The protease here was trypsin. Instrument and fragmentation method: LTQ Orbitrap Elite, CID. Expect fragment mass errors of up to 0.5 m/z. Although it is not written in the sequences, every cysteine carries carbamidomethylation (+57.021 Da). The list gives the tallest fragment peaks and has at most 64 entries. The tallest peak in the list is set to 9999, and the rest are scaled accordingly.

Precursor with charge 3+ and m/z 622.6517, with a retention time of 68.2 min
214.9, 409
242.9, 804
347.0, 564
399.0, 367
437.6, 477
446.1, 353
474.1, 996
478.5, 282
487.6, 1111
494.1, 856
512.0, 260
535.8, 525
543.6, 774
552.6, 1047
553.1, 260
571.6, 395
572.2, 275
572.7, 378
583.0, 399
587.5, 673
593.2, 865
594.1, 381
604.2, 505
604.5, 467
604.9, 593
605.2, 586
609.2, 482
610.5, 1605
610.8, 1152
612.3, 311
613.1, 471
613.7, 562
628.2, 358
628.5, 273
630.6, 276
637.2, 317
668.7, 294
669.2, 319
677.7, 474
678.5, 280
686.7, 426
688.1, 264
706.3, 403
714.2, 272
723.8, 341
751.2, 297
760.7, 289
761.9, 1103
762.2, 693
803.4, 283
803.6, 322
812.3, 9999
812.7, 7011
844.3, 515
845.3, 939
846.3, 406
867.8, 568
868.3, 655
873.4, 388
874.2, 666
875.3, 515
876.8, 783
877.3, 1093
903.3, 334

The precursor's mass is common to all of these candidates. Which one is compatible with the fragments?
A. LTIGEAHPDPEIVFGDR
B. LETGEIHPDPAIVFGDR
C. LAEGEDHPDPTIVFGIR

B (LETGEIHPDPAIVFGDR). The b and y ions that match come to 11 for A, 18 for B and 4 for C.

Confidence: 0.99
Peak assignments: [(242.9, "b2"), (347.0, "y3"), (437.6, "y8^2+"), (487.6, "b9-H2O^2+"), (494.1, "y4"), (543.6, "y10^2+"), (593.2, "y5"), (594.1, "y5 isotope"), (612.3, "y11^2+"), (637.2, "b12^2+"), (668.7, "y12^2+"), (686.7, "b13^2+"), (706.3, "y6"), (761.9, "y14^2+"), (812.3, "y15^2+"), (876.8, "y16^2+"), (877.3, "b8")]